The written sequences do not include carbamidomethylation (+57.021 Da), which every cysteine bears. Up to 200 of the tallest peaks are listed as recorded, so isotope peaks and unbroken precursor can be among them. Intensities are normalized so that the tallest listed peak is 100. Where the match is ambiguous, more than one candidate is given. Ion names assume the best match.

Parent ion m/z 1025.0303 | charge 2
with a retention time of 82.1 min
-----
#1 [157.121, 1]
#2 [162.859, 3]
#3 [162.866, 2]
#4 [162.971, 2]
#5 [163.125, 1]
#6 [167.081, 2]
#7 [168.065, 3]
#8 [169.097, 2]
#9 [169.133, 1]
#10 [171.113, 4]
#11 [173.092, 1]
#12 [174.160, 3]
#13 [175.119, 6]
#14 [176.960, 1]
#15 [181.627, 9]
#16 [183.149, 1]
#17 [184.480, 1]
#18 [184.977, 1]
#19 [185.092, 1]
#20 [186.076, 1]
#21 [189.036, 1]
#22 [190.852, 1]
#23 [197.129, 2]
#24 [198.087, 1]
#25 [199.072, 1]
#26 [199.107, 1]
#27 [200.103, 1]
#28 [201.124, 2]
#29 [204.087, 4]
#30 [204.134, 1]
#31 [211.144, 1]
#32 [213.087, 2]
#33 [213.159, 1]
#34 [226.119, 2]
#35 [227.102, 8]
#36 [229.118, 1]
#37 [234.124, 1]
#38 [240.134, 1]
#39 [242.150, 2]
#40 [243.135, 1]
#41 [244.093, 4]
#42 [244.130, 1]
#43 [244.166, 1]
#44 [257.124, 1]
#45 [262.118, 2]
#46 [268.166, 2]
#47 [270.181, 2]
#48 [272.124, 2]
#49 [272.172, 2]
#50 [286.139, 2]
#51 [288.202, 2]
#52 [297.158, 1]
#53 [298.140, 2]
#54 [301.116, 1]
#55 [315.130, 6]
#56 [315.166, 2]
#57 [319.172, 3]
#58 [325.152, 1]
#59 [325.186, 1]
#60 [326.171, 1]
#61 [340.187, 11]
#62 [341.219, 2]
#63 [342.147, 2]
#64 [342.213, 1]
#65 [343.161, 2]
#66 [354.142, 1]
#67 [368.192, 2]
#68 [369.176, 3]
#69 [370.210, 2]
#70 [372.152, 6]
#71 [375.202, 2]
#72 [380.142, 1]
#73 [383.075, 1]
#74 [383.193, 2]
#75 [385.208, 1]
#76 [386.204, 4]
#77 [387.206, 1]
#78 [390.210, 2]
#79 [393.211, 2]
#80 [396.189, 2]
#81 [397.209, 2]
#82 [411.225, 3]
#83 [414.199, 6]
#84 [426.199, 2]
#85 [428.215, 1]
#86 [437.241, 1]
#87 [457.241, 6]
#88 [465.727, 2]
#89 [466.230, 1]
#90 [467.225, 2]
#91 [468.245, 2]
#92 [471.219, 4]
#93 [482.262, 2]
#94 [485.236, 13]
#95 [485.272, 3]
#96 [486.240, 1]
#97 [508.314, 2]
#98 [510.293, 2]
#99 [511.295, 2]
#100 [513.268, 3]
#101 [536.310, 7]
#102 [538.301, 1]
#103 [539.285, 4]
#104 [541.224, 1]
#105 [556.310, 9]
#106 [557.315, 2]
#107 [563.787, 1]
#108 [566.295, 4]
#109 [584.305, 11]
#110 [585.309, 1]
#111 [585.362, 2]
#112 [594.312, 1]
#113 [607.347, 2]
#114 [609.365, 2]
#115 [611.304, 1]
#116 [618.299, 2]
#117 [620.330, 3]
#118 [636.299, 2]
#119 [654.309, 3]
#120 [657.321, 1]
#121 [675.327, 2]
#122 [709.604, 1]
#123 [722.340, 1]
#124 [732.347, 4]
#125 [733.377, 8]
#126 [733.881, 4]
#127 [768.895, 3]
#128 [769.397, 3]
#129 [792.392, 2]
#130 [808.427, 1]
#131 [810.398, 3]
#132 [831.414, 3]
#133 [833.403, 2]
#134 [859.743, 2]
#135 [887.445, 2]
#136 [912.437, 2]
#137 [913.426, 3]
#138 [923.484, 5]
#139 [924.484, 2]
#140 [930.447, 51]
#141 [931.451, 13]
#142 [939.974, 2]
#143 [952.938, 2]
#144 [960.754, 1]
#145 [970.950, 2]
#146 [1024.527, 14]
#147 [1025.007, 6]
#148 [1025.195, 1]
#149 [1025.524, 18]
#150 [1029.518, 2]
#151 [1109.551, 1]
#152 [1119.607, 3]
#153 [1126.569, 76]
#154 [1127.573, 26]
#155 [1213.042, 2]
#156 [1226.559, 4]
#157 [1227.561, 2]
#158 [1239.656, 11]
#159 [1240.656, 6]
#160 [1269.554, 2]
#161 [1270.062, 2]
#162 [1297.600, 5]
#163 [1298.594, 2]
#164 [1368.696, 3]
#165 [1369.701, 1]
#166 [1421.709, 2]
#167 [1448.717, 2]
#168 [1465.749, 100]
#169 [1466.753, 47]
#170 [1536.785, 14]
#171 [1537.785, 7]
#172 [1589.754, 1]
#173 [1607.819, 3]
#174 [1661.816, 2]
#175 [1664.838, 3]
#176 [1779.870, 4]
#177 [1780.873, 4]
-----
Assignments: 175.119 is y1 +R, 319.172 is y3 +GS, 390.210 is y4 +A, 618.299 is y6 +PM, 675.327 is y7 +G, 732.347 is y8 +G, 930.447 is y10 +PT, 1029.518 is y11 +V, 1126.569 is y12 +P, 563.787 is y12++, 1239.656 is y13 +L, 620.330 is y13++, 1368.696 is y14 +E, 1465.749 is y15 +P, 733.377 is y15++, 1536.785 is y16 +A, 768.895 is y16++, 1607.819 is y17 +A, 1664.838 is y18 +G, 1779.870 is y19 +N[Deamidated], 939.974 is y20++ +V, 171.113 is b2 +GI, 270.181 is b3 +V, 385.208 is b4 +N[Deamidated], 513.268 is b6 +GA, 584.305 is b7 +A, 810.398 is b9 +PE, 923.484 is b10 +L, 1119.607 is b12 +PV, 912.437 is y10-H2O, 913.426 is y10-NH3, 1109.551 is y12-NH3, 1448.717 is y15-NH3, 566.295 is b7-H2O, 792.392 is b9-H2O, 485.272 is a6, 556.310 is a7, 169.097 is internal AP, 169.133 is internal PV-CO, 183.149 is internal LP-CO, 197.129 is internal PV, 199.107 is internal PT, 200.103 is internal GAA, 211.144 is internal LP, 213.159 is internal IV, 227.102 is internal PE, 240.134 is internal AAP, 243.135 is internal EL, 244.093 is internal N[Deamidated]GA, 272.124 is internal VN[Deamidated]G, 297.158 is internal GAAP, 298.140 is internal APE, 315.130 is internal N[Deamidated]GAA, 340.187 is internal PEL, 343.161 is internal VN[Deamidated]GA, 369.176 is internal AAPE, 411.225 is internal APEL, 437.241 is internal PELP, 536.310 is internal PELPV, 557.315 is a7 M+1, 585.309 is b7 M+1, 733.881 is y15++ M+1, 769.397 is y16++ M+1, 924.484 is b10 M+1, 931.451 is y10 M+1, 1127.573 is y12 M+1, 1240.656 is y13 M+1, 1369.701 is y14 M+1, 1466.753 is y15 M+1, 1537.785 is y16 M+1, 1780.873 is y19 M+1
Interpretation: GIVN[Deamidated]GAAPELPVPTGGPMAGSR, very strong, 99%
Formula: C88H145N25O29S
Monoisotopic mass: 2048.0361 Da
Backbone bonds with an ion: 17 of 21
Stretches of unproven order: G1-I2, P13-T14, P17-M18, G20-S21

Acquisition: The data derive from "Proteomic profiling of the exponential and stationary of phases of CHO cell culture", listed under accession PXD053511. In terms of species, the sample is from Cricetulus griseus. Conditions of this sample: strain: CHO-K1GS (non-antibody producing); material: cell pellet; medium: CD FortiCHO with 4 mM L-glutamine; treatment: cycloheximide before harvest; dose: 100 µg/ml for 5 min; time: 96 h (exponential phase). Enzyme used for proteolysis: trypsin. The instrument was Orbitrap Eclipse, and the fragmentation method was HCD.